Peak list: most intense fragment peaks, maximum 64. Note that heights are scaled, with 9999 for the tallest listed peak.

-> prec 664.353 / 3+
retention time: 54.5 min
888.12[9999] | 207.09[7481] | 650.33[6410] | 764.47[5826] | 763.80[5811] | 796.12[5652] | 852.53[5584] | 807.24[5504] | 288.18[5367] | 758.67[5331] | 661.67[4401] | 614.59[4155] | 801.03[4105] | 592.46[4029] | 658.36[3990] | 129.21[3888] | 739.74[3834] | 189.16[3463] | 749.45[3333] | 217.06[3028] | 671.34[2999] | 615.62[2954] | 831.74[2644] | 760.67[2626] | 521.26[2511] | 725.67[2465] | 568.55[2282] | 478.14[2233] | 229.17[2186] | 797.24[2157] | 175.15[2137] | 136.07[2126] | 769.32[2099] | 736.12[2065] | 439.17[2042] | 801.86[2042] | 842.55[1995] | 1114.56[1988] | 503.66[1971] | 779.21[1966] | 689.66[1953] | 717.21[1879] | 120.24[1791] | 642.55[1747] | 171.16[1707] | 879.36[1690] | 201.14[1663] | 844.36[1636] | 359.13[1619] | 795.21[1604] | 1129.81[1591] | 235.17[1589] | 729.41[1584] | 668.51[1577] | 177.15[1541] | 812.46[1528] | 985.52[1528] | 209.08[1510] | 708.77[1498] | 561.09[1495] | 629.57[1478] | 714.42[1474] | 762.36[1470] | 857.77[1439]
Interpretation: SEALLSRVEEKVESASTR
Confidence: 0.99
PTMs: none
Bond coverage: 11 of 17
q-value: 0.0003
Observed mass: 1990.037 Da
Order not shown by the fragments: S1-E2, S6-V8, S14-T17
Fragment assignments: [(175.15, "y1"), (189.16, "a2"), (217.06, "b2"), (288.18, "b3"), (503.66, "y9++"), (521.26, "y5"), (568.55, "y10++"), (592.46, "y16+++"), (650.33, "y6"), (658.36, "parent-H2O+++"), (671.34, "b12++"), (729.41, "a7"), (736.12, "b13++"), (739.74, "y13++"), (749.45, "y7"), (796.12, "y14++"), (852.53, "y15++"), (888.12, "y16++"), (985.52, "b9"), (1114.56, "b10")]

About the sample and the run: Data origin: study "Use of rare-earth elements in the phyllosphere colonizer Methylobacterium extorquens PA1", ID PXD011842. Sample organism: Methylorubrum extorquens PA1. Digested with trypsin. MS/MS on Orbitrap Fusion, fragmentation by HCD. Fragment tolerance: 0.5 m/z.